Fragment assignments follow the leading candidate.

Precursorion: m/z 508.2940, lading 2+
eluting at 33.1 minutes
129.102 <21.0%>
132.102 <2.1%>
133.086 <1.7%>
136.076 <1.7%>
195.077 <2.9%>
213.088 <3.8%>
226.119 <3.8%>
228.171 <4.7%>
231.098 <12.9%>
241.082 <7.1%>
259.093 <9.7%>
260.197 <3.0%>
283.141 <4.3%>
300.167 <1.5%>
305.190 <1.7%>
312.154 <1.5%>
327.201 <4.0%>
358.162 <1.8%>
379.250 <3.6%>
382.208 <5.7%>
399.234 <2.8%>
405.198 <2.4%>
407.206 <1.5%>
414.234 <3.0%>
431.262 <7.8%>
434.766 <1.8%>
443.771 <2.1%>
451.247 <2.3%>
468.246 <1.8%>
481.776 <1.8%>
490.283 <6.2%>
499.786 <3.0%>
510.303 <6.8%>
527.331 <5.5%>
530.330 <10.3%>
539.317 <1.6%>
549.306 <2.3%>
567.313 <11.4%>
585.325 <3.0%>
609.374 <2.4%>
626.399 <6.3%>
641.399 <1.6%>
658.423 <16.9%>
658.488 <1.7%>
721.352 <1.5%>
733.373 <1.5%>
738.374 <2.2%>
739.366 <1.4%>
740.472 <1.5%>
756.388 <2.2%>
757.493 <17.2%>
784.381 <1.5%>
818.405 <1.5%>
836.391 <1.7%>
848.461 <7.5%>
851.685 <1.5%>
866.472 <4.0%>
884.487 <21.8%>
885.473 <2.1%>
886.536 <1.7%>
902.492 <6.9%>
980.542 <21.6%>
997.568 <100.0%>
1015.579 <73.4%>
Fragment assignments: 132.102: y1 +L, 260.197: y2 +K, 431.262: y4 +GN, 530.330: y5 +V, 658.423: y6 +K, 757.493: y7 +V, 379.250: y7 2+, 886.536: y8 +E, 443.771: y8 2+, 259.093: b2 +EE, 358.162: b3 +V, 585.325: b5 +KV, 756.388: b7 +GN, 884.487: b8 +K, 414.234: y4-NH3, 641.399: y6-NH3, 740.472: y7-NH3, 434.766: y8-H2O 2+, 241.082: b2-H2O, 468.246: b4-H2O, 567.313: b5-H2O, 738.374: b7-H2O, 739.366: b7-NH3, 866.472: b8-H2O, 231.098: a2, 1015.579: parent, 300.167: int GNK, 399.234: int KVGN
Hits:
#1 EEVKVGNKL | 0.99
Modified residues: none | Formula: C44H78N12O15 | Calculated mass: 1014.5710 Da | Source protein: Septin-8 (SEPTIN8, Q92599)

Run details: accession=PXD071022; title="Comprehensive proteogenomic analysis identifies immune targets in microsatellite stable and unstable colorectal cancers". The material is from Homo sapiens. The sample: material: primary tumor tissue (colon); clinical group: colorectal signet ring cell carcinoma; extract: HLA class I peptides (W6/32 immunoprecipitation). A protease was not used on the sample before the peptides were measured. Tandem mass spectra were obtained on Orbitrap Ascend.